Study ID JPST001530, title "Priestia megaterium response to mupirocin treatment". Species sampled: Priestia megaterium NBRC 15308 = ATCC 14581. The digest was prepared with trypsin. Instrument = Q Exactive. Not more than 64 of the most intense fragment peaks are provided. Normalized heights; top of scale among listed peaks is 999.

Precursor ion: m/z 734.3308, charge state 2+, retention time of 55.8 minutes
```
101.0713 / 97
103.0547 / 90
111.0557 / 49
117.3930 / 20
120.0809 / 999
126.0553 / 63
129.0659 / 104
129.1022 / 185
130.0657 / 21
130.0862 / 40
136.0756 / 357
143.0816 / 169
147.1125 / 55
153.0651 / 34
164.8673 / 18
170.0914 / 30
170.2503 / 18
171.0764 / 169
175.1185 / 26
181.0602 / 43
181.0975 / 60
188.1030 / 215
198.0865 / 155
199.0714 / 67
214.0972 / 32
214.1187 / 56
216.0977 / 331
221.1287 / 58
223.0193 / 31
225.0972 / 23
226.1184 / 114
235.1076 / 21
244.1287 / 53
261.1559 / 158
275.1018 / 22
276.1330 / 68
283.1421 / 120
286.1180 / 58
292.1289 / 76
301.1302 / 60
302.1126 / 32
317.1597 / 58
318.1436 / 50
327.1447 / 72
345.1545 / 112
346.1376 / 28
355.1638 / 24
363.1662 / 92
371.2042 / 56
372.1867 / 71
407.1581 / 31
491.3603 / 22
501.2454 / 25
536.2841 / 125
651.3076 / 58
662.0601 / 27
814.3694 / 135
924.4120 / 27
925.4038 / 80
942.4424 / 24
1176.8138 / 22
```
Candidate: NTFYQYDFQNK [99%]
Mods: none; Monoisotopic mass: 1466.6466 Da; Precursor mass error: +0.3 ppm; Bond coverage: 8 of 10; Source protein: Glycosyl transferases group 1 family protein (BG04_3406, A0A0B6AVE4); Residues: 626-636; Precursor neutral mass: 1466.647 Da; Residues the ladder does not order: N1-T2, F8-Q9
Marked peaks:
147.1125	y1
261.1559	y2
536.2841	y4
651.3076	y5
814.3694	y6
942.4424	y7
216.0977	b2
363.1662	b3
129.1022	y1-H2O
130.0862	y1-NH3
244.1287	y2-NH3
371.2042	y3-H2O
372.1867	y3-NH3
924.4120	y7-H2O
925.4038	y7-NH3
198.0865	b2-H2O
199.0714	b2-NH3
345.1545	b3-H2O
346.1376	b3-NH3
188.1030	a2
276.1330	int. FQ
292.1289	int. YQ
407.1581	int. QYD
101.0713	imm Q
120.0809	imm F
136.0756	imm Y